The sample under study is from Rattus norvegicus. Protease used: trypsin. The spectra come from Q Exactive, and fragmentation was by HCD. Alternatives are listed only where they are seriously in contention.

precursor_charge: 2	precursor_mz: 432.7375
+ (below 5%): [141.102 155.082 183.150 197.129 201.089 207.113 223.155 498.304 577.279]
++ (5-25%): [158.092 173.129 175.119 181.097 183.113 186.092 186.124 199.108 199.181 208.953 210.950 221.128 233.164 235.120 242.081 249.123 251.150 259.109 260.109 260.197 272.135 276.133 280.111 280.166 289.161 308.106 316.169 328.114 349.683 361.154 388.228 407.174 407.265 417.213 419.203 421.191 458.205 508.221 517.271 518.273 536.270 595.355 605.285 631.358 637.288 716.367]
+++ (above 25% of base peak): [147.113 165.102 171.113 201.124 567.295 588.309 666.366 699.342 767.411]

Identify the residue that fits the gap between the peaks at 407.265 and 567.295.
Observed difference: 160.030. Matching residue: cysteine (C) with carbamidomethylation. Residue mass: 160.031.

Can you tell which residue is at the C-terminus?
K = lysine.

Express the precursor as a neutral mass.
The expression (m/z − 1.00728) × 2 evaluates to 863.460 Da.

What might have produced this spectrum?
PTVC(cam)FLK
Reliability: near certain, 99%

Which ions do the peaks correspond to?
y6 at 767.41, y1 at 147.11, a2 at 171.11, y5 at 666.37, y4 at 567.30, y2 at 260.20, b2 at 199.11, b4 at 458.21, y3 at 407.27, int(TVC(cam)) at 361.15, b2-H2O at 181.10, int(VC(cam)F) at 407.17, int(C(cam)FL) at 421.19, int(TVC(cam)F) at 508.22, b3-H2O at 280.17

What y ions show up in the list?
y1, y2, y3, y4, y5 and y6.

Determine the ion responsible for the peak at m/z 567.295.
m/z 567.295, ion y4, the last 4 residues (CFLK), charge 1+.

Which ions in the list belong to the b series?
b2 and b4.

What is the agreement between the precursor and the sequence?
The computed m/z is 432.7360; the error is therefore +3.4 ppm.